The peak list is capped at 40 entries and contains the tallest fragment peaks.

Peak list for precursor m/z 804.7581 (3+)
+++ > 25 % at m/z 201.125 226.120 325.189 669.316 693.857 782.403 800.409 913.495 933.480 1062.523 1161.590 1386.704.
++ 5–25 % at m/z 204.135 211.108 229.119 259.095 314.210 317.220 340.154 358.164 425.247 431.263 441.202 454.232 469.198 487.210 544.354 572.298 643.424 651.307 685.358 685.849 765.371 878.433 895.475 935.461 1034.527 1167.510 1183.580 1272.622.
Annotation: 204.135: y2 +GK | 317.220: y3 +L | 431.263: y4 +N | 544.354: y5 +L | 643.424: y6 +V | 933.480: y8 +EC[Carboxymethyl] | 1062.523: y9 +E | 1161.590: y10 +V | 1386.704: y12 +PQ | 693.857: y12++ | 229.119: b2 +EV | 358.164: b3 +E | 487.210: b4 +E | 800.409: b7 +ISL | 913.495: b8 +L | 572.298: y10-H2O++ | 1272.622: y11-NH3 | 211.108: b2-H2O | 340.154: b3-H2O | 469.198: b4-H2O | 669.316: b6-H2O | 782.403: b7-H2O | 895.475: b8-H2O | 201.125: a2 | 226.120: internal PQ | 259.095: internal EE | 314.210: internal ISL | 325.189: internal PQV | 454.232: internal PQVE
Proposed peptide: EVEEISLLLPQVEEC[Carboxymethyl]VLNLGK (0.99)
Theoretical neutral mass: 2411.2505 Da; Mass error: +0.8 ppm; Share of listed intensity explained: 84%; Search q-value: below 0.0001; Precursor neutral mass: 2411.252 Da

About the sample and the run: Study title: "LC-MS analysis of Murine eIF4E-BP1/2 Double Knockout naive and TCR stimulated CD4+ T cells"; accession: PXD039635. Source species: Mus musculus. Conditions of this sample: material: CD4+ T cells. enzyme=trypsin. Mass spectrometer: Orbitrap Fusion.